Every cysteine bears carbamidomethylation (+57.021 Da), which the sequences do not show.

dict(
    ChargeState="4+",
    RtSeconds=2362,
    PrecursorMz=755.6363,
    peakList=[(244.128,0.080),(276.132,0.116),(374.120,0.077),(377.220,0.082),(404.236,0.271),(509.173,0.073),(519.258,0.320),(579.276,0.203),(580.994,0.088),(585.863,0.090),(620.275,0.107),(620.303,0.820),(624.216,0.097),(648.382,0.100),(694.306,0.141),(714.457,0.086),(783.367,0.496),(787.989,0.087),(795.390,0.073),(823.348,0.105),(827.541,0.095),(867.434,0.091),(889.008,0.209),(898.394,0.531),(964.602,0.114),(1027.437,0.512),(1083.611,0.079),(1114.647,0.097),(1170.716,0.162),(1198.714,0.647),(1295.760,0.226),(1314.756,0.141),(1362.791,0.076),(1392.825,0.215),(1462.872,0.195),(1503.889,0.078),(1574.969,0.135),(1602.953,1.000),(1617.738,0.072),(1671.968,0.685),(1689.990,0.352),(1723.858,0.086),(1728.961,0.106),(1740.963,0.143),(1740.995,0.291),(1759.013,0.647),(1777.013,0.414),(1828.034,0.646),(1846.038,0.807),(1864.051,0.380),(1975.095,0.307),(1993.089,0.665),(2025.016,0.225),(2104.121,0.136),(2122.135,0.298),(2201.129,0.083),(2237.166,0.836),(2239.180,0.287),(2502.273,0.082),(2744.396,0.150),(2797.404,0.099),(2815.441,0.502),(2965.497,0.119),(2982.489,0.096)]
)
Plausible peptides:
1) VIYPKLIHPHPPPISSSEEDYTDKAW	99%
Theoretical neutral mass: 3018.5127 Da | Precursor mass error: +1.1 ppm | Explained intensity: 74% | Bond coverage: 18 of 25 | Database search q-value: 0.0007 | Neutral mass: 3018.516 Da
Ion assignments:
mz,ion
244.128,DK internal
276.132,y2
374.120,EED internal
404.236,y3
519.258,y4
620.303,y5
648.382,b11^2
714.457,b6
783.367,y6
827.541,b7
889.008,b16^2
898.394,y7
964.602,b8
1027.437,y8
1170.716,a10
1198.714,b10
1295.760,b11
1392.825,b12
1602.953,b14
1671.968,b15-18
1689.990,b15
1759.013,b16-18
1777.013,b16
1846.038,b17-18
1864.051,b17
1975.095,b18-18
1993.089,b18
2104.121,b19-18
2122.135,b19
2237.166,b20
2744.396,b24
2797.404,b25-18
2815.441,b25

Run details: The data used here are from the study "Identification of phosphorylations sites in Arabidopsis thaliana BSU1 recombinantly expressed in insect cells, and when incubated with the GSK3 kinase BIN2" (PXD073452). The sample originates from Arabidopsis thaliana. Digestion: chymotrypsin.